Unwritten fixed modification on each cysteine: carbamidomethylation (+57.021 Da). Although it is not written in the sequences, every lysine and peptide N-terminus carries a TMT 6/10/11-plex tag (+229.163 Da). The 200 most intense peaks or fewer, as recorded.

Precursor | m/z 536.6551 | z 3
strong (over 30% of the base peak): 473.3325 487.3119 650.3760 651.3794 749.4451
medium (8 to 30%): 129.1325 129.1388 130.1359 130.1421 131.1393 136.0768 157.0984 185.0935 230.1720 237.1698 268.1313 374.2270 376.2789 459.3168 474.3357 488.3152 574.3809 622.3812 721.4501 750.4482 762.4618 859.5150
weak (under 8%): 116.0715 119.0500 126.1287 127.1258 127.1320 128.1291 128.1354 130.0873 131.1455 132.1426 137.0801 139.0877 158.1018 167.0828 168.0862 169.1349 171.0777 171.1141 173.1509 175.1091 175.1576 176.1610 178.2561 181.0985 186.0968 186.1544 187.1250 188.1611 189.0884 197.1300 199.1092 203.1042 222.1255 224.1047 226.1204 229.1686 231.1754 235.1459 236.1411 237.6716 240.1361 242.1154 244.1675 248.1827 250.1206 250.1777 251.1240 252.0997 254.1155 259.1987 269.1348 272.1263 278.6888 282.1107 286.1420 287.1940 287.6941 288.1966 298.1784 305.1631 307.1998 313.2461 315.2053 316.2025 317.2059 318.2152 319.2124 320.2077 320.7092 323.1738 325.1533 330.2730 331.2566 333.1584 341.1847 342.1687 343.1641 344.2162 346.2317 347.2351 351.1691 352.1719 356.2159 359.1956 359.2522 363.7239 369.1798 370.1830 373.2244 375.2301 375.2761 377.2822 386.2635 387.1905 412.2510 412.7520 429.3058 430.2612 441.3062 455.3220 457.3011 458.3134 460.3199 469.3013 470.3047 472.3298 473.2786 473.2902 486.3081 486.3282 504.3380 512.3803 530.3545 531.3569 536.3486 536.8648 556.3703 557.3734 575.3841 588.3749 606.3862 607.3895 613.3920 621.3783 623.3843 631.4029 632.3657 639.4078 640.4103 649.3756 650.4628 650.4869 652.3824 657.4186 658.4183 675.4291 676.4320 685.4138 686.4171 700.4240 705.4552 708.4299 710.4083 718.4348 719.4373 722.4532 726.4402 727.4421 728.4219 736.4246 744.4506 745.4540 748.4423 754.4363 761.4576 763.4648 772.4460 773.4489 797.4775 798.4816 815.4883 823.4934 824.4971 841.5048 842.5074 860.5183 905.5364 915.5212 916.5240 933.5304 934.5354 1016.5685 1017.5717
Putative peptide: GSIYVPSTTPK (prob. 0.99)
PTMs: only the fixed ones | Calculated mass: 1606.9336 Da | Explained intensity: 88% | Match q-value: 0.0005 | Protein's organism: Desulfitobacterium hafniense | Order taken from the database: none
Ions assigned:
m/z 126.1287: tag reporter
m/z 127.1258: tag reporter
m/z 127.1320: tag reporter
m/z 128.1291: tag reporter
m/z 128.1354: tag reporter
m/z 129.1325: tag reporter
m/z 129.1388: tag reporter
m/z 130.1359: tag reporter
m/z 130.1421: tag reporter
m/z 131.1393: tag reporter
m/z 131.1455: tag reporter
m/z 132.1426: tag reporter 13C
m/z 136.0768: Y immonium
m/z 137.0801: Y immonium 13C
m/z 157.0984: int. PS-CO
m/z 158.1018: int. PS-CO 13C
m/z 167.0828: int. PS-H2O
m/z 168.0862: int. PS-H2O 13C
m/z 169.1349: int. VP-CO
m/z 171.0777: int. ST-H2O
m/z 171.1141: int. TP-CO
m/z 175.1091: int. TT-CO
m/z 181.0985: int. TP-H2O
m/z 185.0935: int. PS
m/z 186.0968: int. PS 13C
m/z 189.0884: int. ST
m/z 197.1300: int. VP
m/z 199.1092: int. TP
m/z 203.1042: int. TT
m/z 230.1720: tag ion
m/z 231.1754: tag ion 13C
m/z 237.1698: y2^2
m/z 237.6716: y2^2 13C
m/z 259.1987: a1
m/z 268.1313: int. PST-H2O
m/z 269.1348: int. PST-H2O 13C
m/z 278.6888: y3-H2O^2
m/z 286.1420: int. PST
m/z 287.1940: b1
m/z 288.1966: b1 13C
m/z 346.2317: a2
m/z 347.2351: a2 13C
m/z 356.2159: b2-H2O
m/z 359.2522: y1-NH3
m/z 373.2244: y5-NH3^2
m/z 374.2270: b2
m/z 375.2301: b2 13C
m/z 376.2789: y1
m/z 377.2822: y1 13C
m/z 387.1905: int. PSTT
m/z 412.2510: y9^3
m/z 430.2612: y6^2
m/z 455.3220: y2-H2O
m/z 459.3168: a3
m/z 460.3199: a3 13C
m/z 469.3013: b3-H2O
m/z 470.3047: b3-H2O 13C
m/z 473.2786: int. IYVP
m/z 473.3325: y2
m/z 474.3357: y2 13C
m/z 487.3119: b3
m/z 488.3152: b3 13C
m/z 556.3703: y3-H2O
m/z 557.3734: y3-H2O 13C
m/z 574.3809: y3
m/z 575.3841: y3 13C
m/z 622.3812: a4
m/z 623.3843: a4 13C
m/z 632.3657: b4-H2O
m/z 650.3760: b4
m/z 651.3794: b4 13C
m/z 652.3824: b4 13C2
m/z 657.4186: y4-H2O
m/z 658.4183: y4-H2O 13C
m/z 675.4291: y4
m/z 676.4320: y4 13C
m/z 721.4501: a5
m/z 722.4532: a5 13C
m/z 744.4506: y5-H2O
m/z 745.4540: y5-H2O 13C
m/z 749.4451: b5
m/z 750.4482: b5 13C
m/z 762.4618: y5
m/z 763.4648: y5 13C
m/z 841.5048: y6-H2O
m/z 842.5074: y6-H2O 13C
m/z 859.5150: y6
m/z 860.5183: y6 13C
m/z 905.5364: a7
m/z 915.5212: b7-H2O
m/z 916.5240: b7-H2O 13C
m/z 933.5304: b7
m/z 934.5354: b7 13C
m/z 1016.5685: b8-H2O
m/z 1017.5717: b8-H2O 13C

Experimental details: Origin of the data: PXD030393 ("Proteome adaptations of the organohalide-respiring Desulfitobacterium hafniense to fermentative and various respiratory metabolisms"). Species: Desulfitobacterium hafniense DCB-2. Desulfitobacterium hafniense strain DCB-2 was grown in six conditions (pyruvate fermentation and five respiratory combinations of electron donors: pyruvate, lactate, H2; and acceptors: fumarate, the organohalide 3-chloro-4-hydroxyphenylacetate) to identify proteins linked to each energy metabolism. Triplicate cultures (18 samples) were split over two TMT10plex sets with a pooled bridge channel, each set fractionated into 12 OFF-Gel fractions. Recorded for this sample: strain: DCB-2; material: cells; extract: OFF-Gel peptide fraction; fraction: 12. The sample was digested using trypsin. How were the spectra acquired? On Orbitrap Fusion Lumos, using HCD.